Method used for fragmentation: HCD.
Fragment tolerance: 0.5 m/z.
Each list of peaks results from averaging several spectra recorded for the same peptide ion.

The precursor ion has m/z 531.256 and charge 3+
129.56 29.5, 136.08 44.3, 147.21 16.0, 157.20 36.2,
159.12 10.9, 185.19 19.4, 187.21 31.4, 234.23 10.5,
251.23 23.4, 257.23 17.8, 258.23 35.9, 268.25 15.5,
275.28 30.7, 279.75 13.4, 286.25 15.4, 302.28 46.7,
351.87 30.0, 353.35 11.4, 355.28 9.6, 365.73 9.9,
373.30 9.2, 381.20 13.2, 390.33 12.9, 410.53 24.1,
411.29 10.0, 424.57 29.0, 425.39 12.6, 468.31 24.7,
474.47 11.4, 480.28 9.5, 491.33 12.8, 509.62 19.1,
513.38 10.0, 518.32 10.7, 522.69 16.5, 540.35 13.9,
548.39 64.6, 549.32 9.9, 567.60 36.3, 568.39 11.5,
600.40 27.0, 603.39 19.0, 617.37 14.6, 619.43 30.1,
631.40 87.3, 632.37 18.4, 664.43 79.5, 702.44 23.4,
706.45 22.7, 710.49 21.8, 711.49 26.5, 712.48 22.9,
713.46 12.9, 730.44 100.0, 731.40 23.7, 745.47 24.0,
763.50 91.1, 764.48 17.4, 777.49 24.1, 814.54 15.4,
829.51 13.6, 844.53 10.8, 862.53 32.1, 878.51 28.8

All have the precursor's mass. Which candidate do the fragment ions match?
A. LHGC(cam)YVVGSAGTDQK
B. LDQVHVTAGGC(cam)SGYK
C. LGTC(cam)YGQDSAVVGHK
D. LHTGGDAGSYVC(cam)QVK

A, peptide LHGC(cam)YVVGSAGTDQK. Looking at matched b and y ions, we get 18 for A, 2 for B, 2 for C and 6 for D.

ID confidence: 0.99
Labelled peaks: 147.21 is y_1, 275.28 is y_2, 390.33 is y_3, 491.33 is y_4, 548.39 is y_5, 619.43 is y_6, 706.45 is y_7, 763.50 is y_8, 862.53 is y_9, 251.23 is b_2, 468.31 is b_4, 631.40 is b_5, 730.44 is b_6, 365.73 is b_6++, 829.51 is b_7, 257.23 is y_2-H2O, 258.23 is y_2-NH3, 603.39 is a_5, 702.44 is a_6, 373.30 is y_3-NH3 or y_8-H2O++, 136.08 is imm. Y, 549.32 is y_5 13C, 632.37 is b_5 13C, 731.40 is b_6 13C, 764.48 is y_8 13C